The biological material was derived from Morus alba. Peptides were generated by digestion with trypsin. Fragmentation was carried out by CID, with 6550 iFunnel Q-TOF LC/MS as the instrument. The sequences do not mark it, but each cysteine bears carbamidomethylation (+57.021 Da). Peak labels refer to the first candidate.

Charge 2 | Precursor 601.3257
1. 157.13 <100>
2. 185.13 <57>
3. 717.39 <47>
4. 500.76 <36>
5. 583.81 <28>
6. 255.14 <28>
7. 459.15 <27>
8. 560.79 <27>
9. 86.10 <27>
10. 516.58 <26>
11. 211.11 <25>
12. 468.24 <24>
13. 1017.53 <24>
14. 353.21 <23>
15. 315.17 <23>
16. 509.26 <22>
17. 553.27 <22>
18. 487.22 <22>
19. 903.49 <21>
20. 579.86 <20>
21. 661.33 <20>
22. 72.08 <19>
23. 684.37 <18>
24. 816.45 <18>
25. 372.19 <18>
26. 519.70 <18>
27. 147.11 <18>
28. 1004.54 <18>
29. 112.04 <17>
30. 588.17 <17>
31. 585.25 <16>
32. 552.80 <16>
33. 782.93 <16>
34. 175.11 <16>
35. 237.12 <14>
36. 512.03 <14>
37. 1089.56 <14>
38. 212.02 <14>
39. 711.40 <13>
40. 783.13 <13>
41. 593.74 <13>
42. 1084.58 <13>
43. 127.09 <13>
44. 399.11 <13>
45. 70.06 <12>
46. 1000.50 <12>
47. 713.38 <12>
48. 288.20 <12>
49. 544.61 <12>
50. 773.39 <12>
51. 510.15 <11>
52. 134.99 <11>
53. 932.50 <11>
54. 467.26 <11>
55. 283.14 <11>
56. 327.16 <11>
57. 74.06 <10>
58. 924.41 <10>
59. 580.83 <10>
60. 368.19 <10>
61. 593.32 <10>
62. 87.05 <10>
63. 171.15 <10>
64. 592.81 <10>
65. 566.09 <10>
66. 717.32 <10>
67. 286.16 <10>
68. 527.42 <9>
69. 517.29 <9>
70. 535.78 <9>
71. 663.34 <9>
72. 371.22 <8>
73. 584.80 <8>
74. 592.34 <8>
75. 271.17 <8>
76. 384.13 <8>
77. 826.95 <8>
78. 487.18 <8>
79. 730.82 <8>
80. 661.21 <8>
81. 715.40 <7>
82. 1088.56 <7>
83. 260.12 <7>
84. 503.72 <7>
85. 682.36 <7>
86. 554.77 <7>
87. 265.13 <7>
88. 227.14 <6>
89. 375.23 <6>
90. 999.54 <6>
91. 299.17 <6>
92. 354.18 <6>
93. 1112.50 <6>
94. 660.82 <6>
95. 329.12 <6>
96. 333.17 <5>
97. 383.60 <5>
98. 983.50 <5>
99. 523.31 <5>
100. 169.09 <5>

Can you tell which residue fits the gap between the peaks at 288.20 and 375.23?
The interval measures 87.03 and matches serine (S), residue mass 87.03.

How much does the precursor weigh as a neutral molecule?
First m/z − 1.00728, then × 2: 1200.637 Da.

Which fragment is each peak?
* 72.08 = Imm-V
* 86.10 = Imm-L/I
* 87.05 = Imm-N
* 157.13 = a2
* 185.13 = b2
* 271.17 = a3
* 288.20 = y2
* 299.17 = b3
* 368.19 = b4-H2O
* 372.19 = int ANSV
* 375.23 = y3
* 467.26 = b5-H2O
* 468.24 = b5-NH3
* 500.76 = y9-NH3++
* 509.26 = y9++
* 535.78 = y10-H2O++
* 592.81 = p-NH3++
* 713.38 = b7
* 717.39 = y6
* 816.45 = y7
* 903.49 = y8
* 1000.50 = y9-NH3
* 1017.53 = y9
* 1088.56 = y10

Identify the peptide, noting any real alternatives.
{"LANSVDLNSLR": "very likely, 90%"}

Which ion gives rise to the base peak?
At m/z 157.13 the ion is a2, which denotes the first 2 residues (LA), charge 1+, minus CO.

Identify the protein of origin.
quinol--cytochrome-c reductase (L484_007559, W9QM11, Morus notabilis), residues 193 to 203.

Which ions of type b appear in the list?
b2, b3 and b7.

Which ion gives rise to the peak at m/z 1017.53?
The ion observed at m/z 1017.53 is y9. It represents the last 9 residues (NSVDLNSLR), charge 1+.